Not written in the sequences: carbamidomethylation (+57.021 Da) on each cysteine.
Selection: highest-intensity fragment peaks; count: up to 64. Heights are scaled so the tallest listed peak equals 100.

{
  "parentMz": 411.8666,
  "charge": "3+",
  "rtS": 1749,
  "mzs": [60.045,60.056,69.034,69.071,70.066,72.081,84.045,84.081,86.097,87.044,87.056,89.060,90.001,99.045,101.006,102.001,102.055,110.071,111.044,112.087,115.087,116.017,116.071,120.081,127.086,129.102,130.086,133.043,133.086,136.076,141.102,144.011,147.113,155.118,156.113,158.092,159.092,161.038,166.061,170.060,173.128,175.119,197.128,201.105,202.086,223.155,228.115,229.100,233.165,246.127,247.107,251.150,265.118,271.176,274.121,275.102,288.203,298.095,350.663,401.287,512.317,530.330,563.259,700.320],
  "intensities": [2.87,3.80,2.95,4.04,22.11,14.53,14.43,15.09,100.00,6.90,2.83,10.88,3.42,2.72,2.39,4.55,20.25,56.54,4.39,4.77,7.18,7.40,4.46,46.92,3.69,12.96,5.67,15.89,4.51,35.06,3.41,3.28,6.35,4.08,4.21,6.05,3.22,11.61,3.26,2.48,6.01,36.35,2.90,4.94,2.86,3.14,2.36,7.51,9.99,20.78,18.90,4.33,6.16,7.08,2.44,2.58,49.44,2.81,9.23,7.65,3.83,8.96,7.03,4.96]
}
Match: CIFIHCDIR
Est. probability: 0.99
Molecular formula: C53H84N16O14S2; Matched intensity: 52%; Cleavages seen: 5 of 8; Stretches of unproven order: C1-I2, F3-I4, C6-D7
Matched peaks: 86.097: immonium L/I, 110.071: immonium H, 288.203: y2+, 120.081: immonium F, 175.119: y1+, 246.127: a2+, 133.043: a1+, 350.663: y5++, 271.176: y2-NH3+, 563.259: y4+, 158.092: y1-NH3+, 700.320: y5+, 112.087: immonium R-NH3, 251.150: int. IH, 223.155: int. IH-CO, 298.095: int. HC, 274.121: b2+

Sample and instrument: Digestion was done with trypsin. MS2 fragmentation method: HCD.